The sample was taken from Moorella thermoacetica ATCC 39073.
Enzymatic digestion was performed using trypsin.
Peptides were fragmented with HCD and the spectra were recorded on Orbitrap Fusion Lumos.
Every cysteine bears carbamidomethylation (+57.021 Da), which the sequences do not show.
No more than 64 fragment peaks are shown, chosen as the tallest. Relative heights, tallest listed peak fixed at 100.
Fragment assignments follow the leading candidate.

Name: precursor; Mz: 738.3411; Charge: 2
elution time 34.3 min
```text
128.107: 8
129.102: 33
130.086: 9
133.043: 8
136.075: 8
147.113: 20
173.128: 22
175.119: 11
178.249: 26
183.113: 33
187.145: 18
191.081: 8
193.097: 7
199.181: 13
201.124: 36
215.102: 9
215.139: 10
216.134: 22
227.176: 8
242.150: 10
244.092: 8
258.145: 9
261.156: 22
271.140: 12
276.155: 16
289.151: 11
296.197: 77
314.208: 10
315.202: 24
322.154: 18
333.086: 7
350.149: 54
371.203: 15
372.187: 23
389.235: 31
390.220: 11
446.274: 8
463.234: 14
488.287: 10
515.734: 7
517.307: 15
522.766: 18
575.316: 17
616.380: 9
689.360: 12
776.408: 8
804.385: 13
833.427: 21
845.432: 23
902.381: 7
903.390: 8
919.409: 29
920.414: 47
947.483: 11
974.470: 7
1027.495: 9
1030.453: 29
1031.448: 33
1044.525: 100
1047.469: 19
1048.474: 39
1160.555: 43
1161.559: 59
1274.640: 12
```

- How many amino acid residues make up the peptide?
  14 amino acid residues.

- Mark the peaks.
  175.119: y1 +R; 446.274: y4 +SIA; 517.307: y5 +A; 616.380: y6 +V; 776.408: y7 +C; 833.427: y8 +G; 947.483: y9 +N; 1044.525: y10 +P; 522.766: y10++; 215.102: b2 +VD; 1027.495: y10-NH3; 133.043: Imm-C(cam)

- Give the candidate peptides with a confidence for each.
  VDGCPNGCVASIAR [very strong]
Another precursor seems to contribute: VTILQDDNSVQNK [z=2] - 147.113: y1; 201.124: b2; 261.156: y2; 314.208: b3; 575.316: y5; 689.360: y6; 804.385: y7; 919.409: y8; 1047.469: y9; 1160.555: y10